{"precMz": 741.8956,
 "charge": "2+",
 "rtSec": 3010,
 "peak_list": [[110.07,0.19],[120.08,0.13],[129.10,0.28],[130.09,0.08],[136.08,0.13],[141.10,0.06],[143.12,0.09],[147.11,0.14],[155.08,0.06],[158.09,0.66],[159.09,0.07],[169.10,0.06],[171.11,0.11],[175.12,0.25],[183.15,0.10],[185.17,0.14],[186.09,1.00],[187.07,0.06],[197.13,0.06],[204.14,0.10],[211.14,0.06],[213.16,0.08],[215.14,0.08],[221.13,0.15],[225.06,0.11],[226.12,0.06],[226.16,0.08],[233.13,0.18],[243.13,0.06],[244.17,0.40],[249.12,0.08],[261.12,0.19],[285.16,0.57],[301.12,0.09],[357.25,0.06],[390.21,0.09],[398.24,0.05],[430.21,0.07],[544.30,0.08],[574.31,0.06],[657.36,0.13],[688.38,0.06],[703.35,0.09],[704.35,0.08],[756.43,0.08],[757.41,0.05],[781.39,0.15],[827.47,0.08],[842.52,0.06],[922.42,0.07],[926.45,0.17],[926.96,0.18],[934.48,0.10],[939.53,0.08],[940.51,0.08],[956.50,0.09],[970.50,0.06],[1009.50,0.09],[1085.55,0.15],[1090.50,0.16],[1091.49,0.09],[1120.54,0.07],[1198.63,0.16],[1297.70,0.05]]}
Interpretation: [Carbamidomethyl]-GAVLEEAVNDALPK
Estimated confidence: 70%
Observed mass: 1481.777 Da
Marked peaks:
129.10 y1-H2O+
130.09 y1-NH3+
143.12 internal AV-CO
147.11 y1+
158.09 a2+
171.11 internal AV
183.15 internal LP-CO
185.17 internal VL-CO
186.09 b2+
187.07 internal DA
211.14 internal LP
213.16 internal VL
215.14 internal LE-CO
226.16 y2-H2O+
243.13 internal LE
244.17 y2+
285.16 b3+
301.12 internal NDA
357.25 y3+
398.24 b4+
657.36 y6+
756.43 y7+
827.47 y8+
956.50 y9+
1085.55 y10+
1198.63 y11+
1297.70 y12+

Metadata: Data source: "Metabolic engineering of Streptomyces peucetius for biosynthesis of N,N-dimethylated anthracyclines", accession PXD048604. Sample species: Streptomyces peucetius subsp. caesius. Protein digestion was performed with trypsin. The instrument in this experiment was Q Exactive HF; ions were fragmented by HCD.